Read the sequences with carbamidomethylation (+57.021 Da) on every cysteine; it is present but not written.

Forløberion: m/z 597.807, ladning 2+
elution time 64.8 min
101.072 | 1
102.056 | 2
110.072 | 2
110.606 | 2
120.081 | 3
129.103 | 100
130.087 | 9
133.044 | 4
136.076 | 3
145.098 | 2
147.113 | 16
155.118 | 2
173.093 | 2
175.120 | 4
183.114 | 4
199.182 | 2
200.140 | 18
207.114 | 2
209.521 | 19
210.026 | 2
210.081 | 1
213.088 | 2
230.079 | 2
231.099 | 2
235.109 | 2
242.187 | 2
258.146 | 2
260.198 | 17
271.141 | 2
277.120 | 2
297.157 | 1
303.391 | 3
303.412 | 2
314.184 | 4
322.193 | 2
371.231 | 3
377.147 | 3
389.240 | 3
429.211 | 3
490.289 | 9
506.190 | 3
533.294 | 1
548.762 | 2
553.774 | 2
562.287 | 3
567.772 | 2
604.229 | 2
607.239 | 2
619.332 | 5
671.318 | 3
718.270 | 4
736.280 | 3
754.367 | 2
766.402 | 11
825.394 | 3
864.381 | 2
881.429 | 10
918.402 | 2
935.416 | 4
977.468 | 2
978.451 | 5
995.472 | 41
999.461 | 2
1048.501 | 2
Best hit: AKNDFETEIK
Chance of being right: 99%
Calculated mass: 1193.5928 Da | Cleavages seen: 9 of 9 | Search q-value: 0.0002 | From protein: Sphingosine-1-phosphate lyase (Sply, Q9V7Y2) | Position in protein: 82-91 | Measured neutral mass: 1193.599 Da
Assigned peaks: {"147.11": "y1", "260.20": "y2", "389.24": "y3", "490.29": "y4", "619.33": "y5", "766.40": "y6", "881.43": "y7", "995.47": "y8", "562.29": "y9^2", "200.14": "b2", "314.18": "b3", "429.21": "b4", "935.42": "b8", "1048.50": "b9", "129.10": "y1-H2O", "130.09": "y1-NH3", "242.19": "y2-H2O", "371.23": "y3-H2O", "977.47": "y8-H2O", "978.45": "y8-NH3", "553.77": "y9-NH3^2", "183.11": "b2-NH3", "297.16": "b3-NH3", "213.09": "internal ET-H2O", "230.08": "internal ND", "231.10": "internal ET", "277.12": "internal FE", "377.15": "internal NDF", "506.19": "internal NDFE", "102.06": "imm(E)", "120.08": "imm(F)"}

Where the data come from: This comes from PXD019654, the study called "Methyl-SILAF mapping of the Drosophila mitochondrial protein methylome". The sample was sourced from Drosophila melanogaster. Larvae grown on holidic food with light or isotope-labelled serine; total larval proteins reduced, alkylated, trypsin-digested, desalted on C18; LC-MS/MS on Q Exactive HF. Protein cleavage by trypsin. Method used for fragmentation: HCD.